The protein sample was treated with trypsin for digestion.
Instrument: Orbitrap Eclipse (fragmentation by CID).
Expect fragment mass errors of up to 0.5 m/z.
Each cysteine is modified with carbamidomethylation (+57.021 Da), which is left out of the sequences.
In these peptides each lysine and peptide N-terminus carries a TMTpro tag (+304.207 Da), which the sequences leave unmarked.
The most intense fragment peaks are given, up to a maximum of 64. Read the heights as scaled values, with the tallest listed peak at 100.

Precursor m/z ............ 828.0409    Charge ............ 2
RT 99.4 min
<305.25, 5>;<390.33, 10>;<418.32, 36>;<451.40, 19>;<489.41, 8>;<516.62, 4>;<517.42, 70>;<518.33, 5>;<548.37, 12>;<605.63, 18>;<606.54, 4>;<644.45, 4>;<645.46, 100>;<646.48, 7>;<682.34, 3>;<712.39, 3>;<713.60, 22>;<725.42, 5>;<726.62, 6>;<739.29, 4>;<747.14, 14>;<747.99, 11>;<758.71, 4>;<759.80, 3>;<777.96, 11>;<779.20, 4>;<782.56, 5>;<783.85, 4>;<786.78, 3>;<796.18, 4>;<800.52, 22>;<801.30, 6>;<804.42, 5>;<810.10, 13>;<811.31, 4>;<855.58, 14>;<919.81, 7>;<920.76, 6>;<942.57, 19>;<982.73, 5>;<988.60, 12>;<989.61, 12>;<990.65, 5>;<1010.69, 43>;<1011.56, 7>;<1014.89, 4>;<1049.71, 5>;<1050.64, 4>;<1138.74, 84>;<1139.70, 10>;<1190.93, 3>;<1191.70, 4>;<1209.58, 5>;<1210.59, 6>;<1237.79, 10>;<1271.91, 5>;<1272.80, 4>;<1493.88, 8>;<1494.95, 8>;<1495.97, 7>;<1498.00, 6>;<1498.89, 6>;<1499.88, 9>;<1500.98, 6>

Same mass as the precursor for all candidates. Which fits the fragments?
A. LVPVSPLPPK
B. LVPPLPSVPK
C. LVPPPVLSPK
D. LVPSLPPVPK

Choice A, LVPVSPLPPK. The matched b and y ions number 13 for A, 6 for B, 7 for C and 6 for D.

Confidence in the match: confident
Fragment ions: 390.33 a1 | 418.32 b1 | 451.40 y1 | 489.41 a2 | 517.42 b2 | 518.33 b2 iso1 | 548.37 y2 | 645.46 y3 | 646.48 y3 iso1 | 713.60 b4 | 782.56 b5-H2O | 800.52 b5 | 855.58 y5 | 942.57 y6 | 982.73 a7 | 1010.69 b7 | 1011.56 b7 iso1 | 1138.74 y8 | 1139.70 y8 iso1 | 1237.79 y9